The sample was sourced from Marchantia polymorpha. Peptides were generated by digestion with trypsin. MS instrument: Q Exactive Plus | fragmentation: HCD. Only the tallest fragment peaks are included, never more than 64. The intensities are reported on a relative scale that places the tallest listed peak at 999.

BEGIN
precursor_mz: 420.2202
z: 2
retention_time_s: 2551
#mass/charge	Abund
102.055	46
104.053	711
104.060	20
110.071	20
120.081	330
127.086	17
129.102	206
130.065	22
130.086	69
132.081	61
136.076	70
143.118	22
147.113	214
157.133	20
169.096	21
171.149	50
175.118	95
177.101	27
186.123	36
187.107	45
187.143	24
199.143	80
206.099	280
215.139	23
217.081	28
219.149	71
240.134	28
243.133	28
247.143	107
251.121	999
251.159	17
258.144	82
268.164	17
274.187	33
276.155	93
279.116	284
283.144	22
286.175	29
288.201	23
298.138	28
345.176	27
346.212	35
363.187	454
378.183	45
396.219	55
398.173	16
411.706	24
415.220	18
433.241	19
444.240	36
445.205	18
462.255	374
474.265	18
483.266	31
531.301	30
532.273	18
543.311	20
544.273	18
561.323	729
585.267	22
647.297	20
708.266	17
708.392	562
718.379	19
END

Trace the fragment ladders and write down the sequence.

Precursor: m/z 420.2202; charge: 2+; neutral mass: 838.426 Da.

The y ladder begins at 19.018 (water plus a proton) and is read from the C-terminus:
y1 147.113: +128.095 = K
y2 276.155: +129.042 = E
y3 363.187: +87.032 = S
y4 462.255: +99.068 = V
y5 561.323: +99.068 = V
y6 708.392: +147.069 = F
Between the last y ion and the whole peptide (MH+): 131.04 = M

b-ion ladder, read starting at the N-terminus, from a single proton (1.007):
b2 279.116: +278.109 = a gap that could be D + Y, or F + M
b3 378.183: +99.067 = V

Peptide matched to the spectrum: MFVVSEK, computed mass 838.426 Da.

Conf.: 99%
Marked peaks: a2 at 251.121, y5 at 561.323, immonium M at 104.053, y6 at 708.392, y3 at 363.187, y4 at 462.255, immonium F at 120.081, b2 at 279.116, y1 at 147.113, y1-H2O at 129.102, int(FV) at 247.143, y2 at 276.155, y2-H2O at 258.144, int(VV) at 199.143, int(FV-CO) at 219.149, y1-NH3 at 130.086, int(VV-CO) at 171.149, immonium E at 102.055, int(VS) at 187.107, b3 at 378.183, y4-H2O at 444.240, int(FVV) at 346.212, int(VVS) at 286.175, int(SE) at 217.081, y3-H2O at 345.176, precursor-NH3(2+) at 411.706, int(VS-H2O) at 169.096, y5-H2O at 543.311, int(FVVS) at 433.241, int(VVSE) at 415.220, int(VVS-H2O) at 268.164